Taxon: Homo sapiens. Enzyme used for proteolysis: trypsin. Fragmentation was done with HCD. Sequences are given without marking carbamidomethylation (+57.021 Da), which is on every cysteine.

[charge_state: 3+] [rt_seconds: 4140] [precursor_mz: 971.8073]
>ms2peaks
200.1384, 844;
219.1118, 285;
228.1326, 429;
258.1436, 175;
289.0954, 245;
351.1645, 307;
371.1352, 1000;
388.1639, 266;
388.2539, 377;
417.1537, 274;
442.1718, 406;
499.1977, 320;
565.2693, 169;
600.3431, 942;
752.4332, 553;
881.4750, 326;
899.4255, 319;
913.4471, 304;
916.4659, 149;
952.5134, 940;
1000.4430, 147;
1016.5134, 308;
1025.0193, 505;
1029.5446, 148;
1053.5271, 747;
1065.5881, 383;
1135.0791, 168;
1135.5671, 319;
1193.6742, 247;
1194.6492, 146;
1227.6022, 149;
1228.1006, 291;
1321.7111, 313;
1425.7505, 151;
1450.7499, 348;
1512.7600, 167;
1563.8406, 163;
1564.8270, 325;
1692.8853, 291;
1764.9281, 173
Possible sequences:
1. QVCAGQYGPGMAELEQQIAEHNILQK with an M+1 precursor - good
Mods: only the fixed ones; Taxon: Homo sapiens; Order not fixed by the main ion series: Q1-V2, G5-Q6, P9-A12, H21-I23, L24-K26
Assignments: 371.1352 -> b(3)-NH3, 952.5134 -> y(8), 200.1384 -> a(2), 1053.5271 -> y(19)^2+, 752.4332 -> y(6), 1025.0193 -> y(18)^2+, 228.1326 -> b(2), 442.1718 -> b(4)-NH3, 1065.5881 -> y(9), 388.2539 -> y(3), 1450.7499 -> y(12), 881.4750 -> y(7), 499.1977 -> b(5)-NH3, 1321.7111 -> y(11), 1016.5134 -> y(18)-NH3^2+, 1228.1006 -> y(22)^2+ isotope, 1692.8853 -> y(14), 417.1537 -> internal CAGQ, 388.1639 -> b(3), 1193.6742 -> y(10), 289.0954 -> internal CAG, 258.1436 -> y(2)-NH3, 1135.0791 -> y(20)^2+, 1563.8406 -> y(13), 1227.6022 -> y(22)^2+